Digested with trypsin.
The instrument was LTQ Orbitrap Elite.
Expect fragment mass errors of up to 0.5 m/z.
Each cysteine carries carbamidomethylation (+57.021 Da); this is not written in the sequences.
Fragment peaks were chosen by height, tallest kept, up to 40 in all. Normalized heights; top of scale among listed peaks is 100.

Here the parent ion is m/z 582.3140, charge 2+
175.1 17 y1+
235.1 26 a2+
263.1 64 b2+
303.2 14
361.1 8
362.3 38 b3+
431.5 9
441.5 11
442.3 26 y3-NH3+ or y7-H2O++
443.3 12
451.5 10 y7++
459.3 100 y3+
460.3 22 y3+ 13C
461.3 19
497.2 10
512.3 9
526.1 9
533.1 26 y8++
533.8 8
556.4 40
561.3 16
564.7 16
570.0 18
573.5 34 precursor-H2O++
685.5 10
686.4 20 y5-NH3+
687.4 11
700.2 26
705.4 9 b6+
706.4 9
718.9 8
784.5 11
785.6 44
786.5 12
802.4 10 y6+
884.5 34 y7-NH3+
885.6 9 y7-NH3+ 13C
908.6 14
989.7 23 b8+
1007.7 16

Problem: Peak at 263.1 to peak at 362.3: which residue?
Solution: Gap of 99.2 observed, consistent with residue mass 99.1 for valine (V).

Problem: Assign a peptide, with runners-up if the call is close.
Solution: VYVVEDQRR [99%]

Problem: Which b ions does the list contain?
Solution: b2, b3, b6 and b8.